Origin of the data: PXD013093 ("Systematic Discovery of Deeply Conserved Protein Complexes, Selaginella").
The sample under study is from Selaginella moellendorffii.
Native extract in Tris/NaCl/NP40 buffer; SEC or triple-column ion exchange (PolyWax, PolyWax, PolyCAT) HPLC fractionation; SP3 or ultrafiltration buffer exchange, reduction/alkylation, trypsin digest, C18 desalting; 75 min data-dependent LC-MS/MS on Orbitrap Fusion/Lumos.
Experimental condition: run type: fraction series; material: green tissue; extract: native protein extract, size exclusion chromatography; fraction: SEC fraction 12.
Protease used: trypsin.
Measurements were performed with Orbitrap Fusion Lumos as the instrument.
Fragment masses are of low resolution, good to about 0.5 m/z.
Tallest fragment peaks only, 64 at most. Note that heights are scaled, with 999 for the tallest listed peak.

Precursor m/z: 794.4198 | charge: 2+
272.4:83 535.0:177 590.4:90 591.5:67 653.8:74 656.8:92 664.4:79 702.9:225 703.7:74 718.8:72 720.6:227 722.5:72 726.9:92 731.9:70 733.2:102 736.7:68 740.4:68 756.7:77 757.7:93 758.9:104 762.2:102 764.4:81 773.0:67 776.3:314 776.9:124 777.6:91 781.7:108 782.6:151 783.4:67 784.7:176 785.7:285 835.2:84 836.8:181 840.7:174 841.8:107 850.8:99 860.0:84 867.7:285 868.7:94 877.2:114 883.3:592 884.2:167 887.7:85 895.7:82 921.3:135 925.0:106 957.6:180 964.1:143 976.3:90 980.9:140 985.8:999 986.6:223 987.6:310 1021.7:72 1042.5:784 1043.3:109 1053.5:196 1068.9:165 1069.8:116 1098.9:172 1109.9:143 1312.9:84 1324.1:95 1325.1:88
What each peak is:
b5-H2O: 590.4
y12-H2O^2: 653.8
y7: 720.6
p-H2O^2: 785.7
b7-H2O or y8-NH3: 850.8
y8: 867.7
y9: 980.9
y10: 1109.9
y12: 1324.1
y12 13C: 1325.1
Best candidate: YTTIELFSNSLTAK, probable
Modifications: none; Calculated mass: 1586.8192 Da; Precursor mass error: +3.7 ppm; Bond coverage: 5 of 13; Observed mass: 1586.825 Da